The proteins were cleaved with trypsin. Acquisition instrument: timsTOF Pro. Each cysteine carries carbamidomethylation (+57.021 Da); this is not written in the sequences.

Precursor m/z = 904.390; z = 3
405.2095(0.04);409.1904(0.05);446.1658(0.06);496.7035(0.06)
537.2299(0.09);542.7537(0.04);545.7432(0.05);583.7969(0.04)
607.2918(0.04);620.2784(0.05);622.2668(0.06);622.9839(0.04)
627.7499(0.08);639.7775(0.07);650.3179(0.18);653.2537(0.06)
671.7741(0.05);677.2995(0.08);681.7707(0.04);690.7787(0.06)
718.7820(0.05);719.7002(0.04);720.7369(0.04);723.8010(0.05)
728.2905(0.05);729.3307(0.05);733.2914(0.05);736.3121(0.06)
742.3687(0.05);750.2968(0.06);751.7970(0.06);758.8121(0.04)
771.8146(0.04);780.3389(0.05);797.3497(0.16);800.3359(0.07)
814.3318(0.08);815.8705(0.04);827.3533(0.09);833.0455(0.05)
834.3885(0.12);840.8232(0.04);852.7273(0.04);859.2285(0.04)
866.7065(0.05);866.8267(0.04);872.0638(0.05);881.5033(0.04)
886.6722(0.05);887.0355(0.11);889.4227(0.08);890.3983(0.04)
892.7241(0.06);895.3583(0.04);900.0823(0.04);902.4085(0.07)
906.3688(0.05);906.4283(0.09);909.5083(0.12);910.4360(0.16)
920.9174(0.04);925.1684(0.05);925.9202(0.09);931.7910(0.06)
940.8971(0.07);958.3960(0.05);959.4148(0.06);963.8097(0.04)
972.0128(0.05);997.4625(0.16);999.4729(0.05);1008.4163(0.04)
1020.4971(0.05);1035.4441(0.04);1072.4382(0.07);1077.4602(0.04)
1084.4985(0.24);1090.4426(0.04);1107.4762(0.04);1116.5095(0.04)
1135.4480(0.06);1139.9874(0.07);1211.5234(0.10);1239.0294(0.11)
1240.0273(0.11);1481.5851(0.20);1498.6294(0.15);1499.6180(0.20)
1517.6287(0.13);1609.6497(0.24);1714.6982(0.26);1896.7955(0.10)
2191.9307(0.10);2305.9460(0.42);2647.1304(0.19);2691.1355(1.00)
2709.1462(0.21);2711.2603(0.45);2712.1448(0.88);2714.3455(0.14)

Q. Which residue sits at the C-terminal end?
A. Lysine (K).

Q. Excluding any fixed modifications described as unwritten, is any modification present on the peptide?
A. Yes. On the peptide: oxidation on M18.

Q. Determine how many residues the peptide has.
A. 23 residues.

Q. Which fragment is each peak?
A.
405.2095 → b4
537.2299 → y4
542.7537 → y9++
627.7499 → b10++
650.3179 → y5
677.2995 → y12-NH3++
690.7787 → b12-H2O++
729.3307 → y13++
750.2968 → b13++
797.3497 → y6
814.3318 → b14++
910.4360 → y7
997.4625 → y8
1008.4163 → y17++
1020.4971 → y9-CH4SO
1072.4382 → y18++
1084.4985 → y9
1135.4480 → b9-H2O
1239.0294 → y21++
1481.5851 → b13-H2O
1499.6180 → b13
1609.6497 → b14-H2O
1714.6982 → b15
1896.7955 → b17-H2O

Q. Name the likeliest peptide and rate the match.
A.
1. SFGLYQHCCTSGTQSSLM[Oxidation]LETCK - confident

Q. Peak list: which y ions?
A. y4, y5, y6, y7, y8, y9, y13, y17, y18 and y21.

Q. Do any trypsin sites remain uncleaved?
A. No missed sites.

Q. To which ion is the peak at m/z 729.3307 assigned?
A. The ion y13++ accounts for m/z 729.3307: the last 13 residues (SGTQSSLMLETCK), charge 2+.